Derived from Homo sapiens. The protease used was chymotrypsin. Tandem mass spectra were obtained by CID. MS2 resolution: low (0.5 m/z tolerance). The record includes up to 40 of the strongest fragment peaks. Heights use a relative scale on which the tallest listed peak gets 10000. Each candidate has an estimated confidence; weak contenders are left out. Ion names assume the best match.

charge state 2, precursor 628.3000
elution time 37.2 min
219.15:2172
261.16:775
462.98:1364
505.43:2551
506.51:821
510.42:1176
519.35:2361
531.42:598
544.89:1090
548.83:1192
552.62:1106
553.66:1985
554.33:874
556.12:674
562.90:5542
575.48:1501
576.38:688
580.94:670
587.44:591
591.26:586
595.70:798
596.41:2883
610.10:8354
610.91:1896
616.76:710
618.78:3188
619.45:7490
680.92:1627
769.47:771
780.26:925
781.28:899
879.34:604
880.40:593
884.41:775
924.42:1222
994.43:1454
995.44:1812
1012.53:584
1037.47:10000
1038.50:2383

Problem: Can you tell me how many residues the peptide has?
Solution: It contains 12 residues.

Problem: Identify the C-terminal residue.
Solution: L/I, that is, leucine or isoleucine.

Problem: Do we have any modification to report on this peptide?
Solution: No, there is none to report.

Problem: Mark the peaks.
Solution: 219.15 -> y_2+, 769.47 -> y_7+, 884.41 -> y_8+, 1012.53 -> y_9+, 924.42 -> b_9+, 462.98 -> b_9++, 1037.47 -> b_10+, 519.35 -> b_10++, 562.90 -> b_11++, 994.43 -> y_9-H2O+, 995.44 -> y_9-NH3+, 619.45 -> parent-H2O++, 1038.50 -> b_10+ M+1

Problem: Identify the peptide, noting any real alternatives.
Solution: SGVQDGHQDISL
P(correct): 99%

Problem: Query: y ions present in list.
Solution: y2, y7, y8 and y9.